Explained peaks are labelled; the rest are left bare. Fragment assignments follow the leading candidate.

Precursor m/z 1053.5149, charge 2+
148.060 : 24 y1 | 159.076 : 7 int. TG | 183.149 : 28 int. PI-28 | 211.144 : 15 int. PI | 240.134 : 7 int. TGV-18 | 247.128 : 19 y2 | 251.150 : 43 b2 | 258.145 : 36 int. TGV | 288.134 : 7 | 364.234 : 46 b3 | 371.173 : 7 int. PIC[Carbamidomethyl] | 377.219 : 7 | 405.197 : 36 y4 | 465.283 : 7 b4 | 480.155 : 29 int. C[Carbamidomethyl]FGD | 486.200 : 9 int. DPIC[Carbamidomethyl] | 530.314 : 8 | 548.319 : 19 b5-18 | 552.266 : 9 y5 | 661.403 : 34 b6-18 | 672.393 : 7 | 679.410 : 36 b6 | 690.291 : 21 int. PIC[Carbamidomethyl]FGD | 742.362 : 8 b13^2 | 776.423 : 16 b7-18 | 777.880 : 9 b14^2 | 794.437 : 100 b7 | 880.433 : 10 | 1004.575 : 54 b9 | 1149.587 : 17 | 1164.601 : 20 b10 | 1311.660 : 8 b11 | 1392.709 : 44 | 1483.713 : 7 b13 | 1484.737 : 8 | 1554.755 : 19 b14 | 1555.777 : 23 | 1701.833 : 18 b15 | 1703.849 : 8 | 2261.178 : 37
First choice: LHLTTIDPIC[Carbamidomethyl]FGDAFTGVE - confident
Modifications: carbamidomethylation on C10
Monoisotopic mass: 2105.0139 Da
Precursor error: +0.6 ppm
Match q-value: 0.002
Peptide ends: one end was not made by the enzyme

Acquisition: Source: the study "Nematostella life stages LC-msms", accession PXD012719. Sample organism: Nematostella vectensis. Proteolysis: trypsin. Spectra were acquired on Q Exactive. These are deconvoluted peaks, so an ion of higher charge, the precursor included, can appear at its 1+ m/z.